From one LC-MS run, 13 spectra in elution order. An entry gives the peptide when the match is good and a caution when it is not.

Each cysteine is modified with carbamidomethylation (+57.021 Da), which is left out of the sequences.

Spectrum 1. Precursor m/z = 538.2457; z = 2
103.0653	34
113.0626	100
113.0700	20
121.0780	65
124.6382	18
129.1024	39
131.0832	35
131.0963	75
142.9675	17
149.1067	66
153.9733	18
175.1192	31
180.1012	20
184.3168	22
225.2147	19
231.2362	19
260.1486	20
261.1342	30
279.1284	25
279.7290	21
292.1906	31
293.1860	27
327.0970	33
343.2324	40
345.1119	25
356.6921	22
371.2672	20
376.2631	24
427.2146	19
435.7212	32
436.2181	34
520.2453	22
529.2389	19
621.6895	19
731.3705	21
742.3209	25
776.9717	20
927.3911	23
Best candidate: unknown

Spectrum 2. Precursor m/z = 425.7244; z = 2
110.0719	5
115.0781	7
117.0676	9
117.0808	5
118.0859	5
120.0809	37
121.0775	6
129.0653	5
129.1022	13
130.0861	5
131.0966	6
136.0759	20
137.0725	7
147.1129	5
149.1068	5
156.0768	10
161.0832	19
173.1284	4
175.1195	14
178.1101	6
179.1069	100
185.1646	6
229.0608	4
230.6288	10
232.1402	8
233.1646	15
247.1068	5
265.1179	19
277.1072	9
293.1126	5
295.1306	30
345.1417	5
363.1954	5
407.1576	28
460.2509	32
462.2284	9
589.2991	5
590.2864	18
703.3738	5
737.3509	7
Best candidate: FLQTEGR
Estimated confidence: strong
Other candidates: n/a
Mods: none | Calculated mass: 849.4345 Da | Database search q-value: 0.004
Explained peaks:
120.0809,Imm-F
590.2864,y5
233.1646,a2
175.1195,y1
462.2284,y4
232.1402,y2
703.3738,y6

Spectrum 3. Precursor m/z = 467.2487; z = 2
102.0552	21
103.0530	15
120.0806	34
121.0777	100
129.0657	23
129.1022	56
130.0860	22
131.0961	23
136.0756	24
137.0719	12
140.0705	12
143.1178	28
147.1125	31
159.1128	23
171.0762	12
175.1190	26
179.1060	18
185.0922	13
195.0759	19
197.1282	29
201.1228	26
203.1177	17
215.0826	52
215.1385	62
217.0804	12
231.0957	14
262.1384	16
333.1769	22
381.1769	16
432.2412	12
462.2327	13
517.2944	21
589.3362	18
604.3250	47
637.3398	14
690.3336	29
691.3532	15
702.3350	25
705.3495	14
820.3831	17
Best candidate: ETVSAIADK
Estimated confidence: strong
Other candidates: n/a
Mods: none | Calculated mass: 932.4815 Da | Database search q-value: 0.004
Explained peaks:
129.1022,y1-H2O
604.3250,y6
147.1125,y1
130.0860,y1-NH3
333.1769,y3
517.2944,y5
102.0552,a1
262.1384,y2
231.0957,b2

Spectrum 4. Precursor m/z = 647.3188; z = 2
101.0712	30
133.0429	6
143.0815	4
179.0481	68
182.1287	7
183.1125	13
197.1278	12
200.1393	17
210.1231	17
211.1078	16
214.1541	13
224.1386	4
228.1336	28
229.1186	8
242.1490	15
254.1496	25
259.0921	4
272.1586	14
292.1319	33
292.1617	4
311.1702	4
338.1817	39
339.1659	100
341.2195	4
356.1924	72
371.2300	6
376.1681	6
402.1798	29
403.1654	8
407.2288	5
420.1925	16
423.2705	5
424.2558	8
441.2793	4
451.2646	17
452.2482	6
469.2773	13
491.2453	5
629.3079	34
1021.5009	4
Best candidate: no reliable match

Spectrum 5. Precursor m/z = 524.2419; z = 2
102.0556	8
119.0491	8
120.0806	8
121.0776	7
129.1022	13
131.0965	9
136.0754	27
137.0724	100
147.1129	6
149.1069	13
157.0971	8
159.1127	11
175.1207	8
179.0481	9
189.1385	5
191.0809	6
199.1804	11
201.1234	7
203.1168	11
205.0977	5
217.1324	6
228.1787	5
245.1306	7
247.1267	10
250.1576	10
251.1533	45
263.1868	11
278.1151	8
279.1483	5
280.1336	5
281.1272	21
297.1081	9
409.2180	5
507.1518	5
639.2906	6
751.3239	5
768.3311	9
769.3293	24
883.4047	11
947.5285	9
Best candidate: no reliable match

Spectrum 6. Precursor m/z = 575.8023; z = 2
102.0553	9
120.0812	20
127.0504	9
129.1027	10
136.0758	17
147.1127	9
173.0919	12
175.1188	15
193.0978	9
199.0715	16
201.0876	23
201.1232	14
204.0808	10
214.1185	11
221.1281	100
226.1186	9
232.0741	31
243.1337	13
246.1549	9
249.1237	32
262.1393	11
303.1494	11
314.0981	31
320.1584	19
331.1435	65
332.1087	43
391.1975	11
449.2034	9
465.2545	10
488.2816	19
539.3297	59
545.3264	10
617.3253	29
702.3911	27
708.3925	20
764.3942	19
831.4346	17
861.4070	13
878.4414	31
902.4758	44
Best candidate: EALEYGIIDK
Estimated confidence: strong
Other candidates: n/a
Mods: none | Calculated mass: 1149.5918 Da | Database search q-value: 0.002
Explained peaks:
201.0876,b2
708.3925,y6
136.0758,Imm-Y
173.0919,a2
262.1393,y2
545.3264,y5
129.1027,y1-H2O
102.0553,a1
147.1127,y1
Likely co-fragmented peptide: GDVNFEELAR, charge 2, m/z 575.28; its peaks: y1 175.1188, y2 246.1549, y4 488.2816, y5 617.3253, y6 764.3942, y7 878.4414

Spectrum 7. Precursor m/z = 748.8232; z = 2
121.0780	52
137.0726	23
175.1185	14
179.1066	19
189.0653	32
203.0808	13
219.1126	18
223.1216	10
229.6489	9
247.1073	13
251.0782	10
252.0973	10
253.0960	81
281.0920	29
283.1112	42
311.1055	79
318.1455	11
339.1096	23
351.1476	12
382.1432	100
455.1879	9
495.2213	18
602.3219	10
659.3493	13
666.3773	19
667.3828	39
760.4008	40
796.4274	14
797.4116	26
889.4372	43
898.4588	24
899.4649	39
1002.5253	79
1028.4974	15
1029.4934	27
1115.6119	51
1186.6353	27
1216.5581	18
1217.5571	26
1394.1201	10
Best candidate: unidentified
Seems to contain ions of: M[Oxidation]YAIIETGGEQLR, charge 2, m/z 748.88; its peaks: y1 175.1185, b2 311.1055, b3 382.1432, y5 602.3219, y6 659.3493, y8 889.4372, y9 1002.5253, y10 1115.6119, y11 1186.6353

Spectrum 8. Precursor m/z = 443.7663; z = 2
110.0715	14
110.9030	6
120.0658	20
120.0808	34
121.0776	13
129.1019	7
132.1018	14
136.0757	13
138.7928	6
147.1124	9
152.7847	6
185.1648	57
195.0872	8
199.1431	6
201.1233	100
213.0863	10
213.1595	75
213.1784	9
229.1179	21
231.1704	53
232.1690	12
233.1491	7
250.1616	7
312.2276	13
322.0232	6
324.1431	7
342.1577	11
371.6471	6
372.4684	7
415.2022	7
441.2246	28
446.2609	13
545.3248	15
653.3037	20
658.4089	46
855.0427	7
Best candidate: DILVEGLK
Estimated confidence: moderate
Other candidates: n/a
Explained peaks:
201.1233,a2
658.4089,y6
229.1179,b2
545.3248,y5
446.2609,y4
147.1124,y1
129.1019,y1-H2O

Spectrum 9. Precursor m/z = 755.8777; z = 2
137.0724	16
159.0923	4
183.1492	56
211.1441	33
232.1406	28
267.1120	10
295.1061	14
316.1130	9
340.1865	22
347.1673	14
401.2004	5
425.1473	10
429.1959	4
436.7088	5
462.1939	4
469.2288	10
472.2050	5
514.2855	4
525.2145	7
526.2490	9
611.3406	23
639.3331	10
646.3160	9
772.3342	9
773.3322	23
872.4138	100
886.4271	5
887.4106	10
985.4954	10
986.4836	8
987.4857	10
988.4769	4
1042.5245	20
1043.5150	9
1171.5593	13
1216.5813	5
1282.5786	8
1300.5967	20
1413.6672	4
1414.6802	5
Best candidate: unknown

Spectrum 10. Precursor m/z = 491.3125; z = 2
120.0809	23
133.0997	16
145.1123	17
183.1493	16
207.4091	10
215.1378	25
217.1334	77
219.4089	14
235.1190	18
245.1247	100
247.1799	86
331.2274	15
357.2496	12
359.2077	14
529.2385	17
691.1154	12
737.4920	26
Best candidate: unknown

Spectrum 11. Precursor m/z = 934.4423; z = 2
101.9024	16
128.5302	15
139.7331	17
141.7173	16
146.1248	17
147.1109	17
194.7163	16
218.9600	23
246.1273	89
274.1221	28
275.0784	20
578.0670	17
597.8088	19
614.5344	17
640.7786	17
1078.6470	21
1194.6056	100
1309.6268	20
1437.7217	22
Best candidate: CLGDLDPNSGSVTELYK
Estimated confidence: strong
Other candidates: n/a
Mods: only the fixed ones | Calculated mass: 1866.8669 Da | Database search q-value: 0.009
Explained peaks:
1194.6056,y11
246.1273,a2
274.1221,b2
1309.6268,y12
597.8088,y11++
147.1109,y1

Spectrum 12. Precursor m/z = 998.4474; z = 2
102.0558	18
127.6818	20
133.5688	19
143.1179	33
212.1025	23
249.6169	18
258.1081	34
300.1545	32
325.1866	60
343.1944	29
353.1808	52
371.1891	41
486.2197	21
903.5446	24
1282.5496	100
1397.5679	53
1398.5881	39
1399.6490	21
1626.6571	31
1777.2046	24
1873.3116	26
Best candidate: EAGIEVDPMADFNTETEK
Estimated confidence: weak
Other candidates: n/a
Explained peaks:
1282.5496,y11
1397.5679,y12
353.1808,b4-H2O
371.1891,b4
258.1081,b3
300.1545,int. GIE
102.0558,a1

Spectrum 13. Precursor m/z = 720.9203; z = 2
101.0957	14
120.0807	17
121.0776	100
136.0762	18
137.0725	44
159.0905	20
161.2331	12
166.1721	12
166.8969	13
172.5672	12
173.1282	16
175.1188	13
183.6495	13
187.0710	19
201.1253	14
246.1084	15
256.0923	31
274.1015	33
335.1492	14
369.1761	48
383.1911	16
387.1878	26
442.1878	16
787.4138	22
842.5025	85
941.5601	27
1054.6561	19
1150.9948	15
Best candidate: DASILVPGDIISIK
Estimated confidence: strong
Other candidates: n/a
Mods: none | Calculated mass: 1439.8235 Da | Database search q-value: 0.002
Explained peaks:
842.5025,y8
369.1761,b4-H2O
274.1015,b3
256.0923,b3-H2O
941.5601,y9
387.1878,b4
187.0710,b2
1054.6561,y10
383.1911,int. PGDI
173.1282,int. SI-CO
246.1084,a3
201.1253,int. SI

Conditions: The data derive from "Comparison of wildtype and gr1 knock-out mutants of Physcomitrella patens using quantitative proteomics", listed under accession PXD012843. This one is from Physcomitrium patens. Sample conditions: material: protonema; treatment: high light; time: 1 h; mixed genotypes: wild type background (plastid roGFP2 sensor line) and gr1 knockout. The digestion used trypsin. Fragmentation was carried out by HCD, with Q Exactive as the instrument.